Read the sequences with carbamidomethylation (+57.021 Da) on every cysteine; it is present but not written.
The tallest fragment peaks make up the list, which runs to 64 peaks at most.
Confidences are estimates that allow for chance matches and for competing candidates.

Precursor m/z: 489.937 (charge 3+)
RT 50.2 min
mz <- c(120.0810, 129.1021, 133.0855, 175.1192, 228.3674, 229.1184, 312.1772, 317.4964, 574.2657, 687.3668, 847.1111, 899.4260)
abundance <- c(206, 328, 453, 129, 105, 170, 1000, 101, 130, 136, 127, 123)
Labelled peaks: 175.12 y1 +R, 312.18 y2 +H, 574.27 y4 +FD, 687.37 y5 +L, 899.43 y7 +PD, 229.12 int(LD), 120.08 immonium F
Assignment: KLDLVPDLFDHR
ID confidence: highly likely, 90%
Modifications: none; Chemical formula: C67H106N18O19; Theoretical neutral mass: 1466.7882 Da; Explained intensity: 63%; Measured neutral mass: 1466.789 Da; Order taken from the database: K1-V5, P6-D7, F9-D10

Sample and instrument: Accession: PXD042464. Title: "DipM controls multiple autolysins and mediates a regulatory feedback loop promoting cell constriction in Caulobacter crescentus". Species: Caulobacter vibrioides. Recorded for this sample: strain: NA1000 derivative; material: cells; extract: anti-FLAG co-immunoprecipitation after formaldehyde crosslinking. Enzyme used for proteolysis: trypsin. MS/MS on Q Exactive Plus, fragmentation by HCD.